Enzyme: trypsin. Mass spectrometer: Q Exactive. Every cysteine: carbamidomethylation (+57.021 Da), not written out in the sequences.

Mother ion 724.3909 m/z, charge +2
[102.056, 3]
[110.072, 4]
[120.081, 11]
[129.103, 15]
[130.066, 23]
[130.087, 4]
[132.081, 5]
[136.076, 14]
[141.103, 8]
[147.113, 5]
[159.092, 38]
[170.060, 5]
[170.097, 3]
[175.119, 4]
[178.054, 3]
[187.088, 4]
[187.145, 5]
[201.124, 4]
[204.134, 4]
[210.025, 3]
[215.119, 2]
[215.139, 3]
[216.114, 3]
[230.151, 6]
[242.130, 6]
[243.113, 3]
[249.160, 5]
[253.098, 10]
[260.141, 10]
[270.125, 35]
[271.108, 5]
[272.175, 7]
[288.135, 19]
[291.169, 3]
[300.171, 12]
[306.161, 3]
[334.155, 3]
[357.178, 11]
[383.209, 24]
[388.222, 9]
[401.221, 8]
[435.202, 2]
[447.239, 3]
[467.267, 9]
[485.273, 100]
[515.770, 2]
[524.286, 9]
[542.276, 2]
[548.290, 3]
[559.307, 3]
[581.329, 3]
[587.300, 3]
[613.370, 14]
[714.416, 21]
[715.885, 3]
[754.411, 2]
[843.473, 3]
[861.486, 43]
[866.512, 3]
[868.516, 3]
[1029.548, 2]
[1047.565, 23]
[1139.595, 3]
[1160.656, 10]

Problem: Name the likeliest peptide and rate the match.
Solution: {"WTLWFTKPPSGK": 0.99}

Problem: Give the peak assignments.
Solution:
120.08 → immonium F
129.10 → y1-H2O+
130.09 → y1-NH3+
147.11 → y1+
159.09 → immonium W
187.15 → internal TL-CO
204.13 → y2+
215.14 → internal TL
230.15 → internal TK
260.14 → a2+
270.13 → b2-H2O+
272.18 → internal LW-CO
288.14 → b2+
291.17 → y3+
300.17 → internal LW
306.16 → internal WF-CO
334.16 → internal WF
383.21 → b3-H2O+
388.22 → y4+
401.22 → b3+
435.20 → internal WFT
447.24 → internal LWF
467.27 → y5-H2O+
485.27 → y5+
515.77 → y9-NH3++
524.29 → y9++
548.29 → internal TLWF
559.31 → a4+
587.30 → b4+
613.37 → y6+
714.42 → y7+
715.89 → p-NH3++
843.47 → y8-H2O+
861.49 → y8+
1029.55 → y9-H2O+
1047.57 → y9+
1139.60 → b9-H2O+
1160.66 → y10+

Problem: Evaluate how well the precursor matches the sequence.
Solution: With a calculated m/z of 724.3903, the error comes to +0.9 ppm.

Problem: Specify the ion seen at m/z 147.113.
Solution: m/z: 147.113 | Ion: y1+ | Description: the last residue (K), charge 1+